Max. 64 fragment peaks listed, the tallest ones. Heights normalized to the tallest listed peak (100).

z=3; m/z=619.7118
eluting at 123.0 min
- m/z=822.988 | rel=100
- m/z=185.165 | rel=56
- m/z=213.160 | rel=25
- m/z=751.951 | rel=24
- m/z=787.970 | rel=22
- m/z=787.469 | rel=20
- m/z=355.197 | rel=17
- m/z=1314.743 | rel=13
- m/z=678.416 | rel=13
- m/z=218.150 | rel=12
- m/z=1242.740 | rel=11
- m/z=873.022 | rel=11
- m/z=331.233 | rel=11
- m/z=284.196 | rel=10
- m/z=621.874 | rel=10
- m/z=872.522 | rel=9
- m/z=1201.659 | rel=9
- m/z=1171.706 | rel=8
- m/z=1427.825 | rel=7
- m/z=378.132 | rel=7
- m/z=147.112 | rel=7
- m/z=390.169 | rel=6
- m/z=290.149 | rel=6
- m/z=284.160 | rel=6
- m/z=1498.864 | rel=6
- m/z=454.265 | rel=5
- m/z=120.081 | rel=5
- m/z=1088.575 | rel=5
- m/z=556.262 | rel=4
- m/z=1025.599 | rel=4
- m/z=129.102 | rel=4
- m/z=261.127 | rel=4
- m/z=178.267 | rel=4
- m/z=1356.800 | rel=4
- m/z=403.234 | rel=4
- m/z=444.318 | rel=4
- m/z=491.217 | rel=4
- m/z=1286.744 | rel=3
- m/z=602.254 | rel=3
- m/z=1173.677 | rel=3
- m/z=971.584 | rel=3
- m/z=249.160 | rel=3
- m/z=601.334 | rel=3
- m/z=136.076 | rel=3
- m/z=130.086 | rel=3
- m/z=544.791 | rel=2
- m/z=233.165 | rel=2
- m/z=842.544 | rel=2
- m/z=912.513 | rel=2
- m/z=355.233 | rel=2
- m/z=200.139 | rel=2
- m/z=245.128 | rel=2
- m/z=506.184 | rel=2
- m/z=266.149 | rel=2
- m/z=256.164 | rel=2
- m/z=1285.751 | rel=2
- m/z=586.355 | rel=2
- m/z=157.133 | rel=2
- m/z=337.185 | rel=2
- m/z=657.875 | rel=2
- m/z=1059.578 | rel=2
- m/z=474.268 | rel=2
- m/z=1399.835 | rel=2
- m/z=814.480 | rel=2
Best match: LVAAFIASLERELILAK 99%
Modified residues: none; Formula: C87H149N21O23; Monoisotopic mass: 1856.1135 Da; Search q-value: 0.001; From protein: Condensin complex subunit 3 (YCG1, Q06680); Protein positions: 81-97; Organism: Saccharomyces cerevisiae; Stretches of unproven order: A7-L9, R11-L13
Ion assignments:
ion	m/z
imm(F)	120.081
y1-H2O+	129.102
y1-NH3+	130.086
y1+	147.112
a2+	185.165
y2-H2O+	200.139
b2+	213.160
y2+	218.150
b3+	284.196
int. AAF	290.149
y3+	331.233
b4+	355.233
int. AAFI	403.234
y4+	444.318
y11++	621.874
y12++	678.416
y13++	751.951
y14++	787.469
y14++ isotope	787.970
y15-NH3++	814.480
y15++	822.988
y7+	842.544
y16++	872.522
y16++ isotope	873.022
y8+	971.584
y11+	1242.740

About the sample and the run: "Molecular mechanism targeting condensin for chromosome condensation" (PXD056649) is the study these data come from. The sample was obtained from Saccharomyces cerevisiae. Sample details: material: recombinant Sgo1 (350-590) with Ycg1 (6-932, delta 499-555)-Brn1 (384-529); treatment: BS3 crosslinking; extract: gel band, trypsin digest. Proteolysis: trypsin. Measurements were performed with Orbitrap Fusion Lumos as the instrument.